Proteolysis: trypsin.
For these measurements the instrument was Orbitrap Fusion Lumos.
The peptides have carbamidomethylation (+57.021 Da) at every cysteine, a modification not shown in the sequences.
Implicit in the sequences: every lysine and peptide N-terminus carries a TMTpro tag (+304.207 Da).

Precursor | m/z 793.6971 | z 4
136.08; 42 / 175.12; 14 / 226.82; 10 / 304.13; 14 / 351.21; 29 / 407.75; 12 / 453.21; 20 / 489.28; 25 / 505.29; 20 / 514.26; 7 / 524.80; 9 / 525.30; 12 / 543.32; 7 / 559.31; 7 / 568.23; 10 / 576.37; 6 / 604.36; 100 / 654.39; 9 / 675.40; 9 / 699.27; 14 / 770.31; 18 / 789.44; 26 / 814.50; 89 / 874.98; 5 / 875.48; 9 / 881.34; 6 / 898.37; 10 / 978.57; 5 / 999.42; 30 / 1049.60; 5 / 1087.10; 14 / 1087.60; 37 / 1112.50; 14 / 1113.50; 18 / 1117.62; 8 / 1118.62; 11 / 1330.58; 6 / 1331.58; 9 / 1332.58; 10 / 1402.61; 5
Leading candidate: DLAANPIPVLDGELVGALRPSDAPLTPR
P(correct): 0.90
Bonds covered: 7 of 27
Residues the ladder does not order: D1-A3, P6-I7, P8-D11, G12-D22, A23-P27
What each peak is:
136.08; 42 = n/a / 175.12; 14 = y_1 / 226.82; 10 = n/a / 304.13; 14 = n/a / 351.21; 29 = n/a / 407.75; 12 = n/a / 453.21; 20 = n/a / 489.28; 25 = n/a / 505.29; 20 = n/a / 514.26; 7 = n/a / 524.80; 9 = n/a / 525.30; 12 = n/a / 543.32; 7 = n/a / 559.31; 7 = n/a / 568.23; 10 = n/a / 576.37; 6 = a_3 / 604.36; 100 = b_3 / 654.39; 9 = y_6 / 675.40; 9 = b_4 / 699.27; 14 = n/a / 770.31; 18 = n/a / 789.44; 26 = b_5 / 814.50; 89 = n/a / 874.98; 5 = y_17(2+) / 875.48; 9 = y_17(2+) iso1 / 881.34; 6 = n/a / 898.37; 10 = n/a / 978.57; 5 = n/a / 999.42; 30 = n/a / 1049.60; 5 = n/a / 1087.10; 14 = y_21(2+) / 1087.60; 37 = n/a / 1112.50; 14 = n/a / 1113.50; 18 = n/a / 1117.62; 8 = n/a / 1118.62; 11 = n/a / 1330.58; 6 = n/a / 1331.58; 9 = n/a / 1332.58; 10 = n/a / 1402.61; 5 = n/a
Further peaks fit a co-eluting peptide: AEVPLYASMLTQAMDYDR (3+, m/z 793.39): 453.21 -> y_3; 505.29 -> b_2; 568.23 -> y_4; 699.27 -> y_5; 770.31 -> y_6; 814.50 -> b_5; 898.37 -> y_7; 999.42 -> y_8; 1112.50 -> y_9; 1330.58 -> y_11